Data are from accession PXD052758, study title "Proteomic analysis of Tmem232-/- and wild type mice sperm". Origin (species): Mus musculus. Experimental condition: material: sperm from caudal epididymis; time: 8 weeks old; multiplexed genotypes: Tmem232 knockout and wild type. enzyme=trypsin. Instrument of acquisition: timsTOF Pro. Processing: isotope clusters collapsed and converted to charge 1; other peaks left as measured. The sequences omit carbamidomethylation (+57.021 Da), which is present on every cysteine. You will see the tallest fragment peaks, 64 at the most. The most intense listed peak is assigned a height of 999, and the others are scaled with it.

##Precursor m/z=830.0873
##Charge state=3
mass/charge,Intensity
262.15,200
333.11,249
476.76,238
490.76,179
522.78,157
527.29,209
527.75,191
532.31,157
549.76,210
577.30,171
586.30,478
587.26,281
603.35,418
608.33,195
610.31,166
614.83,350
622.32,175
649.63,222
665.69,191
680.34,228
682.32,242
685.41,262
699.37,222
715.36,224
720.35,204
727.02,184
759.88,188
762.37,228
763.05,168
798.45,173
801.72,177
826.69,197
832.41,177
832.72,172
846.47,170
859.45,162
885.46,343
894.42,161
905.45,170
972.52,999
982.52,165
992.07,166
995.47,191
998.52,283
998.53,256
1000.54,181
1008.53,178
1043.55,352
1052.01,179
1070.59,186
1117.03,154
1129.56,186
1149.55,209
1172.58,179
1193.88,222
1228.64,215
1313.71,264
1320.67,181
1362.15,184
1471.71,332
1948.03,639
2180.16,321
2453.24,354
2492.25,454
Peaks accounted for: b9-H2O^2 = 490.76 | y11-H2O^2 = 577.30 | y11^2 = 586.30 | y13^2 = 680.34 | y7 = 798.45 | b8 = 885.46 | b17-NH3^2 = 894.42 | y9 = 972.52 | b9 = 998.53 | y10 = 1043.55 | b10 = 1129.56
Best hit: LAHSLFESIMSTQASSNPNNVLK - 0.90
Calculated monoisotopic mass: 2487.2428 Da | Cleavages seen: 7 of 22 | Protein match: Phosphoribosylformylglycinamidine synthase (Pfas, Q5SUR0) | Residues: 246-268 | Residues whose order the peaks leave open: L1-S8, S11-T12, N17-K23